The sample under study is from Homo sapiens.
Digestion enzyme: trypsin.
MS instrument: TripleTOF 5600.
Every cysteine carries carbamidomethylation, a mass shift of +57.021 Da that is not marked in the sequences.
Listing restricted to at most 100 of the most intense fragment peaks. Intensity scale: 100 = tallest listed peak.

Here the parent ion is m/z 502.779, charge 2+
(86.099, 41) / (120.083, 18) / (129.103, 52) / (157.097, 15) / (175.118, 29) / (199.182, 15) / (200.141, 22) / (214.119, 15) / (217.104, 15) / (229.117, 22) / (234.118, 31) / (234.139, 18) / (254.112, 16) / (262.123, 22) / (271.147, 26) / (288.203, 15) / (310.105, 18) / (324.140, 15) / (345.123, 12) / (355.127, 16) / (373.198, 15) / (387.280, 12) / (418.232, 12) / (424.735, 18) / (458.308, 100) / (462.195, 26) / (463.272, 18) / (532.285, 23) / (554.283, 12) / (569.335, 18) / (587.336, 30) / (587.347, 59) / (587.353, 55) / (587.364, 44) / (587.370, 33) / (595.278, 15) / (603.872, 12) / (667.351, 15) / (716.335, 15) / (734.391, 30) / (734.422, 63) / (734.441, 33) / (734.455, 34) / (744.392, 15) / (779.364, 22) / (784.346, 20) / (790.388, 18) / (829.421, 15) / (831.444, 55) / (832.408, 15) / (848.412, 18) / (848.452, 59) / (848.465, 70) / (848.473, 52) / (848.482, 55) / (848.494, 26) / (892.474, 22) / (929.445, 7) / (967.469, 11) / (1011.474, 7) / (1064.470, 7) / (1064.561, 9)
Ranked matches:
1) GVNFEAVLR [0.99]
PTMs: none; Calculated mass: 1003.5451 Da; Matched intensity: 36%; Cleavages seen: 6 of 8; Source protein: Transmembrane and coiled-coil domain-containing protein 3 (TMCO3, Q6UWJ1); Protein positions: 211-219
Peak labels:
| m/z | ion |
|---|---|
| 175.118 | y1 |
| 288.203 | y2 |
| 458.308 | y4 |
| 587.353 | y5 |
| 734.422 | y6 |
| 848.465 | y7 |
| 424.735 | y7²⁺ |
| 157.097 | b2 |
| 569.335 | y5-H2O |
| 831.444 | y7-NH3 |
| 254.112 | b3-NH3 |
| 129.103 | a2 |
| 462.195 | int NFEA |
| 86.099 | imm. L/I |
| 120.083 | imm. F |